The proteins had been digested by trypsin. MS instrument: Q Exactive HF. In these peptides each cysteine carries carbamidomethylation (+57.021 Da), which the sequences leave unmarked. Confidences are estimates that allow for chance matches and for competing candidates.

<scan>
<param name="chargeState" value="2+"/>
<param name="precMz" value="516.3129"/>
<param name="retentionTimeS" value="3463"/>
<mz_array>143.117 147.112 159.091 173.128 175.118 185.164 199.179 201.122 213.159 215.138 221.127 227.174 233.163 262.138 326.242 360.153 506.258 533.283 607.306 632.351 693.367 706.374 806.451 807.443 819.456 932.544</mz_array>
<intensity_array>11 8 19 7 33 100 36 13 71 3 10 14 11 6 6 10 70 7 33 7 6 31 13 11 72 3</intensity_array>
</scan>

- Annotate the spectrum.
  147.11 (y(1)) | 173.13 (internal VT-CO) | 185.16 (a(2)) | 199.18 (internal LL-CO) | 201.12 (internal VT) | 213.16 (b(2)) | 227.17 (internal LL) | 262.14 (y(2)) | 326.24 (b(3)) | 360.15 (internal PFD) | 506.26 (y(4)) | 607.31 (y(5)) | 706.37 (y(6)) | 819.46 (y(7)) | 932.54 (y(8))

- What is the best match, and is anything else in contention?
  VLLVTPFDK [99%]